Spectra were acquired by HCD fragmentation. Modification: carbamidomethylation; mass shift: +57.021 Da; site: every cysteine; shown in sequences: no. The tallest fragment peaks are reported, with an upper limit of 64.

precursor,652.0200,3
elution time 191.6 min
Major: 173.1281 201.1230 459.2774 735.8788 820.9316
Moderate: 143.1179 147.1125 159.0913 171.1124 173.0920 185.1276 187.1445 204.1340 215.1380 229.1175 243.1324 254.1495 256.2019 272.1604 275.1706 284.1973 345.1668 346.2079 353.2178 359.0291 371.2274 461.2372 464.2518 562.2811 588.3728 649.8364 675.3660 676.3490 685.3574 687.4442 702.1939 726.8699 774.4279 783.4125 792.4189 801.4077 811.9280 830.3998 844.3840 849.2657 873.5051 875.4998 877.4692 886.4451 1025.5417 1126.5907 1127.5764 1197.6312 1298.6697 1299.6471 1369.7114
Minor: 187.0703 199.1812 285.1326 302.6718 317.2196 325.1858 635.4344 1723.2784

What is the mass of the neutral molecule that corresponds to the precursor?
Take the m/z, subtract 1.00728, multiply what remains by 3, and you get 1953.038 Da.

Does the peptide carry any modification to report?
No modifications to list.

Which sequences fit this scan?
{"SLIGLTATATNHVLTDAQK": "very likely"}

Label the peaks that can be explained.
- a2, 173.13
- y16++, 820.93
- b2, 201.12
- y14++, 735.88
- y13++, 685.36
- internal IG-CO, 143.12
- y17++, 877.47
- y6, 675.37
- y10, 1126.59
- y12++, 649.84
- y12, 1298.67
- y15++, 792.42
- internal IG, 171.11
- y1, 147.11
- y3, 346.21
- b4-H2O, 353.22
- y7, 774.43
- y11, 1197.63
- internal GLT-H2O, 254.15
- y14-H2O++, 726.87
- y5, 562.28
- internal LT, 215.14
- internal GLT, 272.16
- internal TA, 173.09
- y16-H2O++, 811.93
- y9, 1025.54
- y13, 1369.71
- internal LIG, 284.20
- internal LT-CO, 187.14
- y15-H2O++, 783.41
- y13-H2O++, 676.35
- y2, 275.17
- b4, 371.23
- y4, 461.24
- internal DA, 187.07

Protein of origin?
ATP-dependent DNA helicase Q1 (RECQL, P46063), residues 249 to 267.